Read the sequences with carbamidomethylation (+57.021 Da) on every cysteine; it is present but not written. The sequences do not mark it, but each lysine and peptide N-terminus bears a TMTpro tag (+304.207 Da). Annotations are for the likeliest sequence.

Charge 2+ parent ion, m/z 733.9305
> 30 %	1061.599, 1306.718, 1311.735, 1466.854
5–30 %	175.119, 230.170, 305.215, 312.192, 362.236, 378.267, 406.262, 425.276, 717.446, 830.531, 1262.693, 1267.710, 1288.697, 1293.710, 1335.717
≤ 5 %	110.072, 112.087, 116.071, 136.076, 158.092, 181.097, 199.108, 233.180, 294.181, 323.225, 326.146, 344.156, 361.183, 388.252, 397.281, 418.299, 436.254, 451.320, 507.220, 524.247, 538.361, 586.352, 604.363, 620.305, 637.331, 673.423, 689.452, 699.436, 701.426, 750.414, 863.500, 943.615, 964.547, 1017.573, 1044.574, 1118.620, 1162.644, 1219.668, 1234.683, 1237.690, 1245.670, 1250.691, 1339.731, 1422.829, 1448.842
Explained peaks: 175.119 -> y1 +R | 361.183 -> y3 +GE | 524.247 -> y4 +Y | 637.331 -> y5 +I | 750.414 -> y6 +I | 863.500 -> y7 +L | 964.547 -> y8 +T | 1061.599 -> y9 +P | 406.262 -> b1 +T | 604.363 -> b3 +PT | 717.446 -> b4 +L | 830.531 -> b5 +I | 943.615 -> b6 +I | 158.092 -> y1-NH3 | 344.156 -> y3-NH3 | 507.220 -> y4-NH3 | 620.305 -> y5-NH3 | 1044.574 -> y9-NH3 | 586.352 -> b3-H2O | 699.436 -> b4-H2O | 378.267 -> a1 | 689.452 -> a4 | 1466.854 -> p | 294.181 -> int PTL-H2O | 312.192 -> int PTL | 425.276 -> int PTLI | 538.361 -> int PTLII | 701.426 -> int PTLIIY | 112.087 -> Imm-R-NH3 | 136.076 -> Imm-Y | 305.215 -> cleaved tag
Best candidate: TPTLIIYGER
Chance of being right: 0.99
Modified residues: only the fixed ones
Molecular formula: C61[13C]7H112N14[15N]2O19
Calculated mass: 1465.8465 Da
Precursor mass error: -0.0 ppm
Explained intensity: 49%
Bonds covered: 8 of 9
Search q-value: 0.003
Protein: Uncharacterized protein LOC103050372 (LOC103050372, A0A9F2NQG5)
Location: 470-479
Neutral mass: 1465.846 Da

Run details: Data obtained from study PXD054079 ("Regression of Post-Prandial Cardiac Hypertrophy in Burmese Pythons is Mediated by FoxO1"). Taxon: Python bivittatus. The sample: material: heart ventricle tissue; mixed: pooled feeding timepoints (TMT multiplex). Digestion protease: trypsin. Instrument: Q Exactive HF-X. Processing: isotope clusters collapsed and converted to charge 1; other peaks left as measured.